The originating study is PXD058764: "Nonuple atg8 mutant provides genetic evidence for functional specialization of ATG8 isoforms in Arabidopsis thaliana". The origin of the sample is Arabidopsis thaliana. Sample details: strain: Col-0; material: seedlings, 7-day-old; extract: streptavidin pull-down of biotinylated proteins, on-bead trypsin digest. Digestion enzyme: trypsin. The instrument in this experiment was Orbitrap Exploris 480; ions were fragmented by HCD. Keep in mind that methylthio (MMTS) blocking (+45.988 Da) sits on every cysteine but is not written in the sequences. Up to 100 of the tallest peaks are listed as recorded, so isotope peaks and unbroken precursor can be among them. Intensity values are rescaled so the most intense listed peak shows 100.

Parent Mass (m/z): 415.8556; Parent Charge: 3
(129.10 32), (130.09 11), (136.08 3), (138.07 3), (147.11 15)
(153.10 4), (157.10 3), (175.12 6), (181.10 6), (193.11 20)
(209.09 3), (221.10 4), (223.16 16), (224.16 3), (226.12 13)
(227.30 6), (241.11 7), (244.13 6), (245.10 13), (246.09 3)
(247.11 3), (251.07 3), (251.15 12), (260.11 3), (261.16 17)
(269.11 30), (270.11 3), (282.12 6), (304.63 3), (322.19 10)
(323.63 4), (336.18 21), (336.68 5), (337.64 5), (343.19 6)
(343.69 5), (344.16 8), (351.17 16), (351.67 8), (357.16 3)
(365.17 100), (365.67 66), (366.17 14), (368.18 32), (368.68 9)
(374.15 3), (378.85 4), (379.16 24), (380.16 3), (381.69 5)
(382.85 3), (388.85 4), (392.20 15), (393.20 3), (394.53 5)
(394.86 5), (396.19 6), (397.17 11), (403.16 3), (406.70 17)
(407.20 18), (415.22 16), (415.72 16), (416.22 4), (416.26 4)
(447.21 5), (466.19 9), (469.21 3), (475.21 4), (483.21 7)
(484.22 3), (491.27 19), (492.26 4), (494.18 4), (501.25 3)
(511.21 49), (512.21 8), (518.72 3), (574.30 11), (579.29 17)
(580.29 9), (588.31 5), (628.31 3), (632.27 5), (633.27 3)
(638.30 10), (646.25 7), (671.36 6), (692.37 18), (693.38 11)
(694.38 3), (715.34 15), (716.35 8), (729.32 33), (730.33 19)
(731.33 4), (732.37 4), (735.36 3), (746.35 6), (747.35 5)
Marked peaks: 147.11: y1, 261.16: y2, 392.20: y3, 491.27: y4, 638.30: y5, 735.36: y6, 368.18: y6++, 269.11: b2, 397.17: b3, 511.21: b4, 304.63: b5++, 129.10: y1-H2O, 130.09: y1-NH3, 244.13: y2-NH3, 574.30: y5-CH4SO, 671.36: y6-CH4SO, 336.18: y6-CH4SO++, 379.16: b3-H2O, 494.18: b4-NH3, 241.11: a2, 483.21: a4, 394.53: p-CH4SO+++, 344.16: int(PM[+15.9949]V), 374.15: int(MQN), 475.21: int(PM[+15.9949]VM), 270.11: b2 iso1, 336.68: y6-CH4SO++ iso1, 368.68: y6++ iso1, 380.16: b3-H2O iso1, 393.20: y3 iso1, 394.86: p-CH4SO+++ iso1, 484.22: a4 iso1, 492.26: y4 iso1, 512.21: b4 iso1
Ranked matches:
1. HMQNPM[+15.9949]VMNK [0.99]
Chemical formula: C50H84N16O15S3 | Calculated monoisotopic mass: 1244.5464 Da | Precursor mass error: -1.2 ppm | Explained intensity: 37% | Bond coverage: 8 of 9 | Residues the ladder does not order: H1-M2